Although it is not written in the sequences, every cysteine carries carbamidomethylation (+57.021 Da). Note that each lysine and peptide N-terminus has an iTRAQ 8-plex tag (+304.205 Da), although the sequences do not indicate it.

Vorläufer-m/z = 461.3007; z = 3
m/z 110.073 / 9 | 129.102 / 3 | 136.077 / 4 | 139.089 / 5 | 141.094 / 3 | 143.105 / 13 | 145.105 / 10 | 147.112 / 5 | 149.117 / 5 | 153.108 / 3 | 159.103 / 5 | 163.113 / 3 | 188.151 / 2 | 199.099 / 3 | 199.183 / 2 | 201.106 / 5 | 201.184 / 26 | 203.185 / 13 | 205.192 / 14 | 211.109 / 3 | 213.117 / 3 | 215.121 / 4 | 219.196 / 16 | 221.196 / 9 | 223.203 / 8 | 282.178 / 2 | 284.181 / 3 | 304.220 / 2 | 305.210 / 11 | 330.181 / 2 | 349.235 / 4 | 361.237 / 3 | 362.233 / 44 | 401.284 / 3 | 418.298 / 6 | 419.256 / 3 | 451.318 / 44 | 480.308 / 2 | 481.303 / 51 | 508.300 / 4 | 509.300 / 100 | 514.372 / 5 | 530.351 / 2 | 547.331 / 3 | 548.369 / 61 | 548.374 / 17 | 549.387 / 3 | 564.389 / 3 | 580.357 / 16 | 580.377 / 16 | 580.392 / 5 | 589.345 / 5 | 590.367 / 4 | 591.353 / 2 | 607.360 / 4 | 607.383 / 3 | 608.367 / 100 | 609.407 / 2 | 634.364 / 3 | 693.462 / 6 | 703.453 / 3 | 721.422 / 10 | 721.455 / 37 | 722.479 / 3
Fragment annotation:
451.318: y1 +K
548.369: y2 +P
362.233: b1 +G
509.300: b2 +F
608.367: b3 +V
721.455: b4 +L
590.367: b3-H2O
703.453: b4-H2O
481.303: a2
580.377: a3
693.462: a4
305.210: tag ion
Candidates:
  GFVLLPK - high
Mods: only the fixed ones; Elemental formula: C53[13C]14H112N14[15N]2O14; Precursor mass error: -11.0 ppm; Explained intensity: 62%; Protein match: Coronin (LOC101093982, A0ABI7WHQ9); Measured neutral mass: 1380.880 Da

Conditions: Sample organism: Felis catus. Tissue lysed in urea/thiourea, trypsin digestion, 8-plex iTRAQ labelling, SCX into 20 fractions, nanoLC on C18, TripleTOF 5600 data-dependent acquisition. Sample conditions: time: 7 days post-infection. Protease: trypsin. Acquisition was done on TripleTOF 5600.